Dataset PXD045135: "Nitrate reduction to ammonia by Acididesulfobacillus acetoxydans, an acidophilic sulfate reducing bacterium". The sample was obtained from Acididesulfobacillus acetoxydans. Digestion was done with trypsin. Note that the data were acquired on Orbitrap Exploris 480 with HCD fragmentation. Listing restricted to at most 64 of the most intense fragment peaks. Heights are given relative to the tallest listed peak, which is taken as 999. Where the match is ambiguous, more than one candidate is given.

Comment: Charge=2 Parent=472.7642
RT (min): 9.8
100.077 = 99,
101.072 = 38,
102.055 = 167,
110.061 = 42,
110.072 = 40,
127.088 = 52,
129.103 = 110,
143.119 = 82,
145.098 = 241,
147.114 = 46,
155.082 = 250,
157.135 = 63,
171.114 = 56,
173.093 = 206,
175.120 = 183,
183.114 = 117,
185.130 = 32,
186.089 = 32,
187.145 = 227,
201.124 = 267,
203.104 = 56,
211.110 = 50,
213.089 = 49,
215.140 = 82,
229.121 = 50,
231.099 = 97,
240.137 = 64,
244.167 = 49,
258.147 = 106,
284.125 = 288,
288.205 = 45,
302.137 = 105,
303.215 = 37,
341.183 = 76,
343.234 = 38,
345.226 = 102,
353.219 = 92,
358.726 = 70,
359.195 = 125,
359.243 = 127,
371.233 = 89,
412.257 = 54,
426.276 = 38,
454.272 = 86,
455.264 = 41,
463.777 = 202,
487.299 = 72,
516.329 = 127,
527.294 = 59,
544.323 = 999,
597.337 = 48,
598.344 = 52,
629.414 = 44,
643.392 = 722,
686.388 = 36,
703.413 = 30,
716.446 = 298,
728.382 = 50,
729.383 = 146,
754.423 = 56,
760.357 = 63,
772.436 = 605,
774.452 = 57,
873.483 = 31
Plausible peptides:
#1 ATEVGQALR (prob. 0.99)
Mods: none
Chemical formula: C39H69N13O14
Calculated mass: 943.5087 Da
Mass error: +5.4 ppm
Matched intensity: 61%
Peaks accounted for:
m/z 544.323: y5+
m/z 643.392: y6+
m/z 772.436: y7+
m/z 284.125: b3-H2O+
m/z 201.124: internal-EV-CO
m/z 155.082: b2-H2O+
m/z 145.098: a2+
m/z 173.093: b2+
m/z 175.120: y1+
m/z 102.055: immonium E
m/z 359.243: y3+
m/z 302.137: b3+
m/z 231.099: internal-TE
m/z 487.299: y4+
m/z 157.135: internal-AL-CO
m/z 527.294: y5-NH3+
m/z 203.104: internal-TE-CO
m/z 754.423: y7-H2O+
m/z 211.110: internal-EV-H2O
m/z 229.121: internal-EV
m/z 213.089: internal-TE-H2O
m/z 288.205: y2+
m/z 101.072: immonium Q
m/z 186.089: internal-GQ
m/z 185.130: internal-AL
m/z 873.483: y8+